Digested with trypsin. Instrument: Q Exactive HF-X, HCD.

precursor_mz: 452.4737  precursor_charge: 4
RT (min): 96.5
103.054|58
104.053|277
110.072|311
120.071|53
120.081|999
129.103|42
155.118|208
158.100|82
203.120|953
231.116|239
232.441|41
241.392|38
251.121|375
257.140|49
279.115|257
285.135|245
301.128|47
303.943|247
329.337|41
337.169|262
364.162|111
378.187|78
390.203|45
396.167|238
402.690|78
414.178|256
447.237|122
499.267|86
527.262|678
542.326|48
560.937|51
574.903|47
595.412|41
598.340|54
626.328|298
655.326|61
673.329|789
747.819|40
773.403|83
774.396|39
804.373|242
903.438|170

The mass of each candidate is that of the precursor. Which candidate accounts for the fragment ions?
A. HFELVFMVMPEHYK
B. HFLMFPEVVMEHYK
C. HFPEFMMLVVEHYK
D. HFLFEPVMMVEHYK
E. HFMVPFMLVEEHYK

Candidate A.

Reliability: very high
What each peak is: 104.053 immonium M | 110.072 immonium H | 120.081 immonium F | 129.103 y1-H2O+ | 203.120 int. MV-CO | 231.116 int. MV | 251.121 int. FM-CO | 257.140 a2+ | 279.115 int. FM | 285.135 b2+ | 301.128 int. HY | 337.169 y5++ | 364.162 int. PEH | 378.187 int. VFM | 390.203 int. FEL | 396.167 b3-H2O+ | 402.690 y6++ | 414.178 b3+ | 447.237 y3+ | 499.267 a4+ | 527.262 b4+ | 598.340 a5+ | 626.328 b5+ | 655.326 y5-H2O+ | 673.329 y5+ | 773.403 b6+ | 804.373 y6+ | 903.438 y7+